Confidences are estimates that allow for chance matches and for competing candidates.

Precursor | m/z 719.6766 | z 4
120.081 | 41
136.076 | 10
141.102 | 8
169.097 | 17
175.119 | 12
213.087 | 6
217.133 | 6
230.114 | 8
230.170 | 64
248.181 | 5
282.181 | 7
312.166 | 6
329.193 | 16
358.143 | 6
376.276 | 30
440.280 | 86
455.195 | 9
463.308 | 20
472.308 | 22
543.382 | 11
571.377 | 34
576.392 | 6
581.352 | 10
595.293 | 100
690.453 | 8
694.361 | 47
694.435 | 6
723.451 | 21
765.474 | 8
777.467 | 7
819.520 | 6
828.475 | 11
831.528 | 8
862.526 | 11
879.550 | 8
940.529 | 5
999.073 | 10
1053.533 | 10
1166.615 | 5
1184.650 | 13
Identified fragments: 120.081 [Imm-F], 141.102 [PA-CO internal], 169.097 [PA internal], 175.119 [y1], 213.087 [PD internal], 230.114 [GAT internal], 230.170 [tag ion], 282.181 [PAI internal], 312.166 [y3-NH3], 329.193 [y3], 440.280 [y8++], 472.308 [b2], 543.382 [a3], 571.377 [b3], 581.352 [y5-NH3], 694.435 [y6-NH3], 765.474 [y7-NH3], 828.475 [b13++], 831.528 [b5], 862.526 [y8-NH3], 879.550 [y8], 999.073 [b16++]
Suggested sequence: [TMT6plex]-KNVFIIGATNRPDIIDPAILRPGR (0.85)
Mods: a TMT 6/10/11-plex tag on the N-terminus; Formula: C127[13C]4H220N37[15N]O34; Precursor error: +0.5 ppm; Bonds covered: 7 of 23; From protein: Transitional endoplasmic reticulum ATPase (Vcp, Q01853); Precursor neutral mass: 2874.677 Da; Residues the ladder does not order: K1-N2, F4-I5, I6-D13, I14-D16, P17-R21, P22-G23

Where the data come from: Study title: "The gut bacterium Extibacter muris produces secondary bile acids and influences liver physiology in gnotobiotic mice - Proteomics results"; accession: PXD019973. Sample organism: Mus musculus. Liver lysed in urea/CHAPS buffer, desalted, TMT-10-plex labelled; nano-UPLC (C18, 150 min gradient) on Q Exactive HF; search against mouse UniProt in ProteomeDiscoverer 2.2. The sample: material: liver. Proteins were digested with trypsin. Instrument = Q Exactive HF.